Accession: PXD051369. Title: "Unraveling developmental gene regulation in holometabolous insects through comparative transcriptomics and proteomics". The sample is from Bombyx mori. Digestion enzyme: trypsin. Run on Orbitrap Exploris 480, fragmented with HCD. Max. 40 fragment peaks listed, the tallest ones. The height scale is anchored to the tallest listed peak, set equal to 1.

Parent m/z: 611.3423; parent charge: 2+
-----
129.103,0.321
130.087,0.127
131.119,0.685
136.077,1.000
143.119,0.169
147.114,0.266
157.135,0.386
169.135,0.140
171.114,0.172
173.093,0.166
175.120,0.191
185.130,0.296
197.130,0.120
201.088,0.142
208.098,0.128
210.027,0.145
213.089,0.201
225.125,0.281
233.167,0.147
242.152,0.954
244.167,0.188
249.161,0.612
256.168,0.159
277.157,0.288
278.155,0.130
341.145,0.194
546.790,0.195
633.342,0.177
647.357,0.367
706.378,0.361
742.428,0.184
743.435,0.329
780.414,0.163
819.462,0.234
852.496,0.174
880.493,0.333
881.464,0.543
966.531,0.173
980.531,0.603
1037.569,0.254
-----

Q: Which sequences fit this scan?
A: LQVTFNQLMK
Confidence: confident, 99%

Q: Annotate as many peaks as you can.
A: y1-18 = 129.103, y1-17 = 130.087, y1 = 147.114, b2-17 = 225.125, b2 = 242.152, y2 = 278.155, y5 = 633.342, y6 = 780.414, y7 = 881.464, y8 = 980.531
Probable co-eluting peptide: AIAFLSTETIR/2 at m/z 611.35, with y1 = 175.120, b2 = 185.130, b3 = 256.168, y6 = 706.378, y7 = 819.462, y8 = 966.531, y9 = 1037.569